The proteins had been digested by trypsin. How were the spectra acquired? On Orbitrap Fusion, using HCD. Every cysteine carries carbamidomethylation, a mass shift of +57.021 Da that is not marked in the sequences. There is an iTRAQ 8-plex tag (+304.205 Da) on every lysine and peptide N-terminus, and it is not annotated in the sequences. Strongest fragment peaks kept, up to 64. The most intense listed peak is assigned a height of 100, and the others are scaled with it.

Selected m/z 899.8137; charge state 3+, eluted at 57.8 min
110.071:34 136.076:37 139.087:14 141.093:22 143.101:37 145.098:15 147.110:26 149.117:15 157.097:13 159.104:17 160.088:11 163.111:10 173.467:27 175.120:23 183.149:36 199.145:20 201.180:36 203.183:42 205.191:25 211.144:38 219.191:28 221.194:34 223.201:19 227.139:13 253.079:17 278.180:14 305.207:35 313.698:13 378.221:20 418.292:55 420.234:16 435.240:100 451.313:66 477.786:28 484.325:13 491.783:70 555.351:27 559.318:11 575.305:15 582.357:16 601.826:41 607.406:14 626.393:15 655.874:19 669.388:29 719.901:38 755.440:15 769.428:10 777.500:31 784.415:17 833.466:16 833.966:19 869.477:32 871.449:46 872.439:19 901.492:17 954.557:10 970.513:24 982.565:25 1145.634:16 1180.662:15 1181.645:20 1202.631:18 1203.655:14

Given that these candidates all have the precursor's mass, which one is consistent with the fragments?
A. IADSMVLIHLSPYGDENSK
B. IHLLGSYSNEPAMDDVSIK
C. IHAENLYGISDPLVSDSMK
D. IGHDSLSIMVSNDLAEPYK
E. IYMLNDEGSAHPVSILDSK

IHAENLYGISDPLVSDSMK, listed as C. Matching the b and y ions to the spectrum gives 3 for A, 4 for B, 21 for C, 2 for D and 2 for E.

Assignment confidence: confident
Annotation:
- y(1) +K, 451.313
- y(2) +M, 582.357
- y(3) +S, 669.388
- y(4) +D, 784.415
- y(5) +S, 871.449
- y(6) +V, 970.513
- y(8) +PL, 1180.662
- b(1) +I, 418.292
- b(2) +H, 555.351
- b(2)++, 278.180
- b(3) +A, 626.393
- b(3)++, 313.698
- b(4) +E, 755.440
- b(4)++, 378.221
- b(5) +N, 869.477
- b(5)++, 435.240
- b(6) +L, 982.565
- b(6)++, 491.783
- b(7) +Y, 1145.634
- b(8) +G, 1202.631
- b(8)++, 601.826
- int. PL-CO, 183.149
- int. PL, 211.144
- imm H, 110.071
- imm Y, 136.076